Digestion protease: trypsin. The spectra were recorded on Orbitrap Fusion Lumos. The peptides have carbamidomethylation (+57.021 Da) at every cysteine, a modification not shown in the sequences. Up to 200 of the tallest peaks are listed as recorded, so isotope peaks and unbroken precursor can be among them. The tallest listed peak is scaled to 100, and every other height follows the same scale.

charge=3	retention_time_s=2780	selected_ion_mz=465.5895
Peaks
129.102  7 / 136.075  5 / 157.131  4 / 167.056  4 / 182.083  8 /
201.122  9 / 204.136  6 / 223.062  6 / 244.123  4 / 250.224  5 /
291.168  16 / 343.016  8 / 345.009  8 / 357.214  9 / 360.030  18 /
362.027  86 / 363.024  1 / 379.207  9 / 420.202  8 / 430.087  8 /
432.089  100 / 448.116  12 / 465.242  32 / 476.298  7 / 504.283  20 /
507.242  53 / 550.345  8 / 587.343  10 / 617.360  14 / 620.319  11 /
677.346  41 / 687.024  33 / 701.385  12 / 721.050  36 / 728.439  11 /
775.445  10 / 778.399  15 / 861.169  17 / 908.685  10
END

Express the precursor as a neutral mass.
In daltons, 1393.747, from (m/z − 1.00728) × 3.

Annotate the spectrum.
[(507.242, "y5"), (677.346, "y7"), (504.283, "b4"), (291.168, "y3"), (778.399, "y8"), (617.360, "b5"), (701.385, "b6-NH3"), (620.319, "y6"), (775.445, "b7"), (420.202, "y4"), (129.102, "y1-H2O"), (204.136, "y2")]

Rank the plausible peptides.
KDFLLTGLSESGK, almost certain